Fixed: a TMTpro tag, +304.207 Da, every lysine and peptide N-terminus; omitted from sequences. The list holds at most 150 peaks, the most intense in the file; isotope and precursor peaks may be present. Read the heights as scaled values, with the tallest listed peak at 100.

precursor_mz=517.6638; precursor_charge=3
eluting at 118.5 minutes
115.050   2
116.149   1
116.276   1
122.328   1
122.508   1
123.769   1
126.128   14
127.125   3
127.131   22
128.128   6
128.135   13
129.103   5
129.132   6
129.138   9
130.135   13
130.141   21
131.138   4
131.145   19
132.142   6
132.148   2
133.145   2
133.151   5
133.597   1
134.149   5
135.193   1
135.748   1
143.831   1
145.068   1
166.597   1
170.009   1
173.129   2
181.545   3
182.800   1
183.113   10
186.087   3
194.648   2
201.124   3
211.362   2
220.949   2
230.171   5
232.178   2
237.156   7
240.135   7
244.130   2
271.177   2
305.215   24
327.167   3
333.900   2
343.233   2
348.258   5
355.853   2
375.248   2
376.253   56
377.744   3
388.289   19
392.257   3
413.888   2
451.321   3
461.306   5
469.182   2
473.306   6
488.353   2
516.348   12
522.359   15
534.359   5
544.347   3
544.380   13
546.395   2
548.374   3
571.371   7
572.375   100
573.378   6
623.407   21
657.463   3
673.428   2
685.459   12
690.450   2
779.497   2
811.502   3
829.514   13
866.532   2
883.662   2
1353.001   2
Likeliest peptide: APVISGVTKA (99%)
Modified residues: only the fixed ones | Error: +0.4 ppm | Explained intensity: 79% | Source protein: Tubulin polymerization-promoting protein (Tppp, Q7TQD2) | Protein's organism: Mus musculus | Precursor neutral mass: 1549.970 Da | Peptide ends: one end was not made by the enzyme
Peak assignments: 572.375 = b(3), 376.253 = b(1), 305.215 = cleaved tag, 127.131 = tag reporter, 623.407 = y(3), 130.141 = tag reporter, 131.145 = tag reporter, 522.359 = y(2), 126.128 = tag reporter, 829.514 = b(6), 128.135 = tag reporter, 130.135 = tag reporter, 544.380 = a(3), 516.348 = internal-TK-H2O, 685.459 = b(4), 183.113 = internal-IS-H2O, 129.138 = tag reporter, 128.128 = tag reporter, 129.132 = tag reporter, 573.378 = b(3) isotope, 473.306 = b(2), 132.142 = tag reporter, 134.149 = tag reporter, 348.258 = a(1), 534.359 = internal-TK, 133.151 = tag reporter, 131.138 = tag reporter, 127.125 = tag reporter, 811.502 = b(6)-H2O, 201.124 = internal-IS, 657.463 = a(4), 244.130 = internal-SGV, 866.532 = y(6), 133.145 = tag reporter, 779.497 = y(5), 132.148 = tag reporter, 690.450 = internal-GVTK, 173.129 = internal-IS-CO

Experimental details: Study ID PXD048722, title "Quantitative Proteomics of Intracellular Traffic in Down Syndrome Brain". Sample from Mus musculus. Recorded for this sample: strain: Ts65Dn x B6C3F1 offspring; material: cerebral cortex synaptic fraction; extract: Triton-insoluble synaptic fraction. The proteins were cleaved with trypsin. The spectra were recorded on Orbitrap Fusion.